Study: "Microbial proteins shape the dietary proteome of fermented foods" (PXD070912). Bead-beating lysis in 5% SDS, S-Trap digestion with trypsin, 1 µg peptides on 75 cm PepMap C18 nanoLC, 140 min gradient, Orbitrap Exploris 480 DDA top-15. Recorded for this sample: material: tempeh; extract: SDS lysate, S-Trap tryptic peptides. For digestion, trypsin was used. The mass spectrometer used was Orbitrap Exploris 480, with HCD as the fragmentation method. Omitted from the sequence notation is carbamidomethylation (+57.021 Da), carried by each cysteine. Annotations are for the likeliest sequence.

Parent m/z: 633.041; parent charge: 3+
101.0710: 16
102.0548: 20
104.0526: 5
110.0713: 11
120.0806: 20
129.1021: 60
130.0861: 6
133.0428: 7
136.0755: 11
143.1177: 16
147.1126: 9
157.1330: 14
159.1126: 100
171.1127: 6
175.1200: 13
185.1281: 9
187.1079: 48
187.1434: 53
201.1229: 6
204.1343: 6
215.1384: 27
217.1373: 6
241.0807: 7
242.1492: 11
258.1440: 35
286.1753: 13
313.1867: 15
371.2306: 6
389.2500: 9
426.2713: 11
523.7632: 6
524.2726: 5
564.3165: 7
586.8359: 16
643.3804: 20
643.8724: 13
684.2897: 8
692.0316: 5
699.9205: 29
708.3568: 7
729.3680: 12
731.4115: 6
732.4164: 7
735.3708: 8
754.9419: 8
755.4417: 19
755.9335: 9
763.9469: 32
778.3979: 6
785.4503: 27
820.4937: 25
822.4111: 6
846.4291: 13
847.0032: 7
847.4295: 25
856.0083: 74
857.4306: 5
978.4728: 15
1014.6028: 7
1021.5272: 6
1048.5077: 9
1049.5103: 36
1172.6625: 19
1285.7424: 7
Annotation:
- 147.1126: y1 +K
- 204.1343: y2 +G
- 389.2500: y4 +GK
- 785.4503: y8
- 1014.6028: y10 +TK
- 1172.6625: y12 +SA
- 586.8359: y12++
- 1285.7424: y13 +I
- 643.3804: y13++
- 699.9205: y14++ +L
- 763.9469: y15++ +Q
- 820.4937: y16++ +L
- 856.0083: y17++ +A
- 187.1079: b2 +SV
- 258.1440: b3 +A
- 371.2306: b4 +L
- 754.9419: b15++
- 129.1021: y1-H2O
- 130.0861: y1-NH3
- 755.4417: y15-NH3++
- 847.0032: y17-H2O++
- 159.1126: a2
- 143.1177: int(VA-CO)
- 157.1330: int(AL-CO)
- 171.1127: int(VA)
- 185.1281: int(AL)
- 201.1229: int(IS)
- 242.1492: int(LQ)
- 313.1867: int(ALQ)
- 426.2713: int(ALQL)
- 101.0710: imm Q
Call: SVALQLISATKPLAN[Deamidated]GKGK
Probability correct: 0.95
Modified residues: deamidation on N15 | Formula: C84H149N23O26 | Calculated mass: 1896.1044 Da | Explained intensity: 62% | Bond coverage: 11 of 18